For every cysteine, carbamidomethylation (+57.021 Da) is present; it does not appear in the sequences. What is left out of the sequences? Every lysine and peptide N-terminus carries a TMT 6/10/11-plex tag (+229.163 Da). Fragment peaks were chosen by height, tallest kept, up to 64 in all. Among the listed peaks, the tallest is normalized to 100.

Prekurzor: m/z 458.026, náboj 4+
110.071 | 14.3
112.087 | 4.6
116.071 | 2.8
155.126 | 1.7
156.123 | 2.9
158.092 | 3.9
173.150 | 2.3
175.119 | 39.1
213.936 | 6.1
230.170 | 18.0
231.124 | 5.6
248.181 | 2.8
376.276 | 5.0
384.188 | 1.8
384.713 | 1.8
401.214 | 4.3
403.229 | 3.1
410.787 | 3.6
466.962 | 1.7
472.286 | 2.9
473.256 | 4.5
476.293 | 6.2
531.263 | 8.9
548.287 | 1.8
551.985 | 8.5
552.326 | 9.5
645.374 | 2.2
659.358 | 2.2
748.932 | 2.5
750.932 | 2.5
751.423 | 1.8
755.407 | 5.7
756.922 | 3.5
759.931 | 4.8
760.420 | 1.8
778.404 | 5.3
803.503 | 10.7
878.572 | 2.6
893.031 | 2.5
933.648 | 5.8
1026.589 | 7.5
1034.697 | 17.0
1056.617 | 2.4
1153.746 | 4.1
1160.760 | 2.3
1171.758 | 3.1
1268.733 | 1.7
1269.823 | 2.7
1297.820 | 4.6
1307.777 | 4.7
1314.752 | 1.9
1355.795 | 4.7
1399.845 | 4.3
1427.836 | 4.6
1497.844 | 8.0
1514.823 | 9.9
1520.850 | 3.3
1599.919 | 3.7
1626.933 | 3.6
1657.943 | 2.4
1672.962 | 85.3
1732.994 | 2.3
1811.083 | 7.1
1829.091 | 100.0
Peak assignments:
  175.12 y1
  403.23 y3
  1026.59 y6
  803.50 b3
  1160.76 b4
  1297.82 b5
  476.29 b6^3+
  552.33 b8^3+
  158.09 y1-NH3
  1269.82 a5
  1829.09 prec
  110.07 H immonium
  112.09 R-NH3 immonium
  230.17 intact tag
Peptide matches:
  TKDKHEIDR | 98%
Formula: C71[13C]12H140N19[15N]3O23
Monoisotopic mass: 1828.0775 Da
Intensity explained: 44%
Cleavages seen: 5 of 8
Neutral mass: 1828.075 Da

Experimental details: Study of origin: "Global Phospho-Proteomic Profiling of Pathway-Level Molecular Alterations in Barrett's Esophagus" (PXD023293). Species: Homo sapiens. Experimental condition: material: esophageal biopsy; multiplexed: Barrett's esophagus, paired adjacent normal and non-Barrett's control biopsies. Proteins were subjected to digestion with trypsin. MS used: Q Exactive HF-X. Fragments with a clear isotope pattern were recalculated as singly charged ions.